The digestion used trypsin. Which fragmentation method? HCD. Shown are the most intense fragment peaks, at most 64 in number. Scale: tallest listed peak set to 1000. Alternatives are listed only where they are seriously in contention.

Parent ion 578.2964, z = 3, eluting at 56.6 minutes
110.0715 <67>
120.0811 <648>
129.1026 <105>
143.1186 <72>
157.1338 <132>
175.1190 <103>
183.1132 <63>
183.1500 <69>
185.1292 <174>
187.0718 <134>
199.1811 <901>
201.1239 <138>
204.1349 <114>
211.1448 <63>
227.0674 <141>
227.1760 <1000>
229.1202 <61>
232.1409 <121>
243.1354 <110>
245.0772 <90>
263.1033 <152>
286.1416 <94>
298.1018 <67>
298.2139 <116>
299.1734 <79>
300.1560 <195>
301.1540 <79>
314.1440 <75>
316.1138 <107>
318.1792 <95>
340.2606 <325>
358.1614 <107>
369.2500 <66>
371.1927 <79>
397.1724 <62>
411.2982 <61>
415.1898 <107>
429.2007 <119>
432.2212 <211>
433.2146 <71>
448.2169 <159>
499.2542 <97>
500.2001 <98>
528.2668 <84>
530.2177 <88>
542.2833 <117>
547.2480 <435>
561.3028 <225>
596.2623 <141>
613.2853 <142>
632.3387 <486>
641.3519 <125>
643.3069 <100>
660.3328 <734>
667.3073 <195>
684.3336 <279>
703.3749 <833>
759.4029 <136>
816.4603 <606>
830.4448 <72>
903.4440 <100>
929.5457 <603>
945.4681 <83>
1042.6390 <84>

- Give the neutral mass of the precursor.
  1731.867 Da, obtained as 3 × (m/z − 1.00728).

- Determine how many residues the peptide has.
  It contains 16 residues.

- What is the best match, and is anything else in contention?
    ILEGEVFDAVLDNNGK [confident, 99%]

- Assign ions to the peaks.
  - y2, 204.1349
- y3, 318.1792
- y4, 432.2212
- y5, 547.2480
- y6, 660.3328
- y7, 759.4029
- y8, 830.4448
- y9, 945.4681
- b2, 227.1760
- b5, 542.2833
- b6, 641.3519
- b8, 903.4440
- y1-H2O, 129.1026
- y3-NH3, 301.1540
- y5-NH3, 530.2177
- y6-NH3, 643.3069
- a2, 199.1811
- int EG, 187.0718
- int EV-CO, 201.1239
- int EV, 229.1202
- int LE, 243.1354
- int FD, 263.1033
- int GEV, 286.1416
- int EGE-H2O, 298.1018
- int LEG, 300.1560
- int EGE, 316.1138
- int LEGE, 429.2007
- imm(F), 120.0811
Probable second peptide in the scan: ILLLAALSEGR (2+, m/z 578.36): y1 175.1190, y2 232.1409, b3 340.2606, y4 448.2169, y5 561.3028, y6 632.3387, y7 703.3749, y8 816.4603, y9 929.5457